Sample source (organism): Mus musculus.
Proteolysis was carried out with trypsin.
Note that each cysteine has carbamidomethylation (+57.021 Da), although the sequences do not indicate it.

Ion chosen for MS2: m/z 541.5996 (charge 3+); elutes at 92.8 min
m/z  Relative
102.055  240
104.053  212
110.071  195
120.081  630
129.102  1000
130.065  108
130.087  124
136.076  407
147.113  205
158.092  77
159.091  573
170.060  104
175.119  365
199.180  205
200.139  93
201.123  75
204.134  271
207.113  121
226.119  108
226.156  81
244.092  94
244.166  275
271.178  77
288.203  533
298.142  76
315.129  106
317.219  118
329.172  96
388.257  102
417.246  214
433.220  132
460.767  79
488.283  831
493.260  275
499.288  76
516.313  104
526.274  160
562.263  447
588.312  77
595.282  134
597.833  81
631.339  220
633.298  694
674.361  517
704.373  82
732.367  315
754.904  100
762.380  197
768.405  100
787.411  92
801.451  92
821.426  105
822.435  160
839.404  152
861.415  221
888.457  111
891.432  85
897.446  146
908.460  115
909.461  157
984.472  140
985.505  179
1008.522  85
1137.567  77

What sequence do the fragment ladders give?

A neutral mass of 1621.777 Da follows from the precursor at m/z 541.5996 with charge 3+.

The y series goes from the C-terminus, and its starting value is water plus a proton (19.018):
y1 147.113: +128.095 = K
y2 204.134: +57.021 = G
y3 317.219: +113.085 = L/I
y4 388.257: +71.038 = A
y5 516.313: +128.056 = Q
y6 631.339: +115.026 = D
y7 762.380: +131.041 = M
y8 891.432: +129.052 = E
From the last y ion up to MH+: 731.35 = residues left unassigned

We read the b series from the N-terminus, starting from a proton (1.007):
b ion 433.220: +432.213 = residues left unassigned
b ion 562.263: +129.043 = E
b ion 633.298: +71.035 = A
b ion 732.367: +99.069 = V
b ion 861.415: +129.048 = E

These singly charged ions give only part of the sequence: {432.213}EAVEMDQALGK. I and L are not distinguished.

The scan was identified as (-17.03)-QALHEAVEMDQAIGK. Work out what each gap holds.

- (-17.03)-QALH: calculated 432.212, observed 432.213
Its calculated mass is 1621.777 Da, and the precursor gives 1621.777.

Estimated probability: 99%
Matched peaks: 102.06 immonium E, 104.05 immonium M, 110.07 immonium H, 129.10 y1-H2O, 130.09 y1-NH3, 147.11 y1, 204.13 y2, 315.13 int DQA, 317.22 y3, 388.26 y4, 433.22 b4, 499.29 y5-NH3, 516.31 y5, 562.26 b5, 631.34 y6, 633.30 b6, 704.37 a7, 732.37 b7, 762.38 y7, 861.42 b8, 891.43 y8
Probable co-eluting peptide: LKDKEVSFWAELR, 3+, precursor 540.96. Ions: 175.12 y1, 288.20 y2, 417.25 y3, 488.28 y4, 674.36 y5, 821.43 y6, 908.46 y7